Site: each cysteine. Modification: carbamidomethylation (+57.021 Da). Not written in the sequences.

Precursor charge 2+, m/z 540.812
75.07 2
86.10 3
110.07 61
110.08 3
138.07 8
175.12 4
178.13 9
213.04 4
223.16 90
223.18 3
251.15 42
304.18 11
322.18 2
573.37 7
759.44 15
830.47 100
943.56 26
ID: HIAGEVIVSR
Reliability: high, 99%
Other possibilities: n/a
Modifications: none
Calculated mass: 1079.6087 Da
Bond coverage: 5 of 9
Precursor neutral mass: 1079.609 Da
Order taken from the database: G4-E5, V6-S9
Interpreted peaks: 86.10: imm L/I, 110.07: imm H, 175.12: y1+, 223.16: a2+, 251.15: b2+, 304.18: b3-H2O+, 322.18: b3+, 573.37: y5+, 759.44: y7+, 830.47: y8+, 943.56: y9+

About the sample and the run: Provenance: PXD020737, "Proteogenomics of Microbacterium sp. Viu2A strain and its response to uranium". The sample analysed here came from Microbacterium sp. Conditions of this sample: strain: Viu2A. Digestion protease: trypsin. Measured on Q Exactive HF.